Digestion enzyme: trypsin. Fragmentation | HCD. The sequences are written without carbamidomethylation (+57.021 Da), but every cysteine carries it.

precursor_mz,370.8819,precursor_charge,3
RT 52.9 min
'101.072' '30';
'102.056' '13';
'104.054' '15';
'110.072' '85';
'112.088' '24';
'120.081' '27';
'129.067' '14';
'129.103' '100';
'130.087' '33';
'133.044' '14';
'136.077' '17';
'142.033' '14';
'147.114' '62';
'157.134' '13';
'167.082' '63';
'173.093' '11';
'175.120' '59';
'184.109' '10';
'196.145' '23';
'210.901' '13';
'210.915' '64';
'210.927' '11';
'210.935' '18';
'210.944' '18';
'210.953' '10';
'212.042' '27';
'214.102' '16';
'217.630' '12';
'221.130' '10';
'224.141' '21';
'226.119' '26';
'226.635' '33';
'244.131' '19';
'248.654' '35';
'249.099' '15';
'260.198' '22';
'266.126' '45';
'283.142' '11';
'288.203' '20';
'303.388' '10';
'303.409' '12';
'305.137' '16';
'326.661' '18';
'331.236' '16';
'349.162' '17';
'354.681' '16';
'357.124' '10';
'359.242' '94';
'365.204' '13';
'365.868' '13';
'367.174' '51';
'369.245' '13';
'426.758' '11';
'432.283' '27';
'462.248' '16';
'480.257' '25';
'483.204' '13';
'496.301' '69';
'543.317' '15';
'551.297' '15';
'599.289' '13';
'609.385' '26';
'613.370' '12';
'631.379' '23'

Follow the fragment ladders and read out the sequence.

A precursor at m/z 370.8819 with charge 3+ means a neutral mass of 1109.624 Da.

We read the y series from the C-terminus, starting from water plus a proton (19.018):
y1 147.114: +128.096 = K
y2 260.198: +113.084 = L/I
y3 331.236: +71.038 = A
y4 432.283: +101.047 = T
y6 631.379: +199.096 = possibly A + Q (order not shown)
Delta (MH+ - last y): 479.25 = an unassigned stretch

b ions in order from the N-terminus, measured from a proton (1.007):
b2 266.126: +265.119 = possibly H + Q (order not shown)
b3 367.174: +101.048 = T
b4 480.257: +113.083 = L/I
b5 551.297: +71.040 = A

Between the cleavages of b 551.297 and y 432.283, by the precursor mass: 128.06 = Q

Sequence with mass gaps: <265.119>TLAQTALK. I and L are not distinguished.

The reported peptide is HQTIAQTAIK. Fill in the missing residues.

HQ accounts for the 265.119 gap (calc. 265.117).
Whole peptide: calculated 1109.619 Da, measured 1109.624.

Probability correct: 0.99
Peak identities: 101.072 (imm(Q)); 110.072 (imm(H)); 129.103 (y1-H2O+); 130.087 (y1-NH3+); 147.114 (y1+); 249.099 (b2-NH3+); 260.198 (y2+); 266.126 (b2+); 331.236 (y3+); 349.162 (b3-H2O+); 365.204 (prec-NH3+++); 367.174 (b3+); 432.283 (y4+); 462.248 (b4-H2O+); 480.257 (b4+); 543.317 (y5-NH3+); 551.297 (b5+); 613.370 (y6-H2O+); 631.379 (y6+)